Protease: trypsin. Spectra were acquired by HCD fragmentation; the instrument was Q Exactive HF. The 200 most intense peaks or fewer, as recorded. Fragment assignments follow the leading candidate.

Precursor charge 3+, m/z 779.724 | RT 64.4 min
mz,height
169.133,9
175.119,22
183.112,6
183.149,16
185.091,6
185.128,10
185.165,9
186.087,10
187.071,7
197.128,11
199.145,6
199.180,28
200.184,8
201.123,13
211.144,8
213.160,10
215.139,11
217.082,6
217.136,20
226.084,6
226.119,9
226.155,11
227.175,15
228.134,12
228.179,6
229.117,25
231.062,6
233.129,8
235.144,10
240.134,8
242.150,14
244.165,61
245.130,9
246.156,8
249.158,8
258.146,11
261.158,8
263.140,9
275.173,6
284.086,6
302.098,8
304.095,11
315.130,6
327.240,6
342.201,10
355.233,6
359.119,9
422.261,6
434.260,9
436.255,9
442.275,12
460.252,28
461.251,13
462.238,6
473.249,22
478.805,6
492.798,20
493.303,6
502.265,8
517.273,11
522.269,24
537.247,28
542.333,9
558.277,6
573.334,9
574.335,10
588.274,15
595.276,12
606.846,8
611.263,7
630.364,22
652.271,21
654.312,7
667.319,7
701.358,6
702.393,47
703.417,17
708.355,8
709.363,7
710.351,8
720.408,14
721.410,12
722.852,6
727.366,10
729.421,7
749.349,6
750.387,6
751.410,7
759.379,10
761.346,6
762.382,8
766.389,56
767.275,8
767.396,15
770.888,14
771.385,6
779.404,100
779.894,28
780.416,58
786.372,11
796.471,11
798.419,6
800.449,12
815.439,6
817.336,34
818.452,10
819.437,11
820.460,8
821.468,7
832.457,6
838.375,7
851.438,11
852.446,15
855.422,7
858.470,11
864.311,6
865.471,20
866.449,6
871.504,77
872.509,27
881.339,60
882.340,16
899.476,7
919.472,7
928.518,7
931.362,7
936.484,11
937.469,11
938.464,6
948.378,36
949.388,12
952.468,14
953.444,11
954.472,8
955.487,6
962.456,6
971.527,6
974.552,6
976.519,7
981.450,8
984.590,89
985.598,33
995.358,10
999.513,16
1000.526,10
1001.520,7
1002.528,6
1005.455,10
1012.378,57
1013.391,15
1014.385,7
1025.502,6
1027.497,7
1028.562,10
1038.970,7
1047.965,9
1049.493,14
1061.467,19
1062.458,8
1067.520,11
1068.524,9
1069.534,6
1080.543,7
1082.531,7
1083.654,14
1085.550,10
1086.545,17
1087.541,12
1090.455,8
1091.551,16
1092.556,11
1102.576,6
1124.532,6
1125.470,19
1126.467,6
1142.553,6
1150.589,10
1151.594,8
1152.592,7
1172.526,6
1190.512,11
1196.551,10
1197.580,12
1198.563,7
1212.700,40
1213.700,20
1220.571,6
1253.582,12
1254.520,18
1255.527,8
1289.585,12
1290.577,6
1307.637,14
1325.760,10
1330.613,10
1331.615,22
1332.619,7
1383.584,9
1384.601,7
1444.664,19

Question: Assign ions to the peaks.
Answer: 175.119 y1 +R; 246.156 y2 +A; 537.247 y5 +GSM[Oxidation]; 652.271 y6 +D; 881.339 y8 +ND; 1012.378 y9 +M; 1125.470 y10 +I; 1254.520 y11 +E; 185.128 b2 +LA; 242.150 b3 +G; 355.233 b4 +L; 871.504 b9; 436.255 b9²⁺; 984.590 b10 +I; 492.798 b10²⁺; 1083.654 b11 +V; 542.333 b11²⁺; 1212.700 b12 +E; 606.846 b12²⁺; 473.249 y5-CH4SO; 588.274 y6-CH4SO; 864.311 y8-NH3; 948.378 y9-CH4SO; 995.358 y9-NH3; 1061.467 y10-CH4SO; 1190.512 y11-CH4SO; 1289.585 y12-CH4SO; 720.408 b14-NH3²⁺; 327.240 a4; 226.119 internal-PAG; 342.201 internal-IVE; 502.265 internal-PAGYI; 493.303 b10²⁺ M+1; 872.509 b9 M+1; 882.340 y8 M+1; 949.388 y9-CH4SO M+1; 985.598 b10 M+1; 1126.467 y10 M+1; 1213.700 b12 M+1; 1255.527 y11 M+1; 1290.577 y12-CH4SO M+1

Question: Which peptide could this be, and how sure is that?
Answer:
* LAGLKPAGYIVEIMNDDGSM[Oxidation]AR, firm, 99%

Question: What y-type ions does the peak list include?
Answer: y1, y2, y5, y6, y8, y9, y10 and y11.

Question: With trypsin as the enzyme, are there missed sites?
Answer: No missed cleavages.

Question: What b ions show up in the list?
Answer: b2, b3, b4, b9, b10, b11 and b12.